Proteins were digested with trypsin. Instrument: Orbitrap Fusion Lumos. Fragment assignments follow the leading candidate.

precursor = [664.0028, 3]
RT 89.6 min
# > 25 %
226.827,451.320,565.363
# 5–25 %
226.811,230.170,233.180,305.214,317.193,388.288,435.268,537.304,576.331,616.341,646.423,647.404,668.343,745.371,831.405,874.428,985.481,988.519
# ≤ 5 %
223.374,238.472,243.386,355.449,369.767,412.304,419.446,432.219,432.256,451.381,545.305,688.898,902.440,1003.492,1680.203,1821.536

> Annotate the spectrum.
317.19: y3, 432.22: y4, 545.31: y5, 616.34: y6, 874.43: y8, 537.30: b2, 668.34: b3, 831.41: b4, 902.44: b5, 1003.49: b6, 985.48: b6-H2O, 305.21: intact tag

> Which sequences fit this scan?
[TMTpro]-MTMYATLEEAIDAAR (99%)

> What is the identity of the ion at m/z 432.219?
The peak at m/z 432.219 is the ion y4, which here means the last 4 residues (DAAR), charge 1+.

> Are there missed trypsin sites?
There are none.